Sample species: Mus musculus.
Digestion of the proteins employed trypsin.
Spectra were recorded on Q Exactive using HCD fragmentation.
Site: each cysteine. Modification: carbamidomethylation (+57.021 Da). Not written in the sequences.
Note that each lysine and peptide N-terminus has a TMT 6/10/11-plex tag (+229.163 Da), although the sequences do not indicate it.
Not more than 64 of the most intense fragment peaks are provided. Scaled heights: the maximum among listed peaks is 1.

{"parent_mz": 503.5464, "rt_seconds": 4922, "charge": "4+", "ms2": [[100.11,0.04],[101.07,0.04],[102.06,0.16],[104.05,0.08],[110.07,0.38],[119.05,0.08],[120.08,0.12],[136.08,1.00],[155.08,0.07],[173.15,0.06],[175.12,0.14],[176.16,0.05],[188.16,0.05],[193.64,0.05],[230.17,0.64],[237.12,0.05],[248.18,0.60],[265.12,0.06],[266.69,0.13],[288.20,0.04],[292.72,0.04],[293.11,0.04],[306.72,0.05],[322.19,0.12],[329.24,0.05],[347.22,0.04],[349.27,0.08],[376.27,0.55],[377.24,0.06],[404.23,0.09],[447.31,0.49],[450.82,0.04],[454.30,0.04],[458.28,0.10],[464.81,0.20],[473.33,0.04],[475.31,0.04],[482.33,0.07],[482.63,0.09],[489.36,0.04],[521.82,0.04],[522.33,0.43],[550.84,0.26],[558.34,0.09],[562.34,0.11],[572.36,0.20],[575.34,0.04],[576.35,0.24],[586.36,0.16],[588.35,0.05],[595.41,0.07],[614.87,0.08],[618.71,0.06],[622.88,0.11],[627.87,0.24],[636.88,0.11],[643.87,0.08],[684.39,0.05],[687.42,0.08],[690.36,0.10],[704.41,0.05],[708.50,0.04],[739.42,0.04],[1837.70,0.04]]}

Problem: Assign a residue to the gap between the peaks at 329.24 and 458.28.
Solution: The spacing of 129.04 matches glutamate (E), whose residue mass is 129.04.

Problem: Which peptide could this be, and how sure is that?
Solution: VELKN[Deamidated]GATYEAK, confident

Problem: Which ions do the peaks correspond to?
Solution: Y immonium = 136.08 | intact tag = 230.17 | y1 = 376.27 | y2 = 447.31 | b5^2 = 522.33 | b6^2 = 550.84 | b8-H2O^2 = 627.87 | y3 = 576.35 | b4^2 = 464.81 | E immonium = 102.06 | b7^2 = 586.36 | b8^2 = 636.88 | b2 = 458.28 | y3-H2O = 558.34 | int TY = 265.12 | int TY-CO = 237.12 | b1 = 329.24 | y4 = 739.42 | int YE = 293.11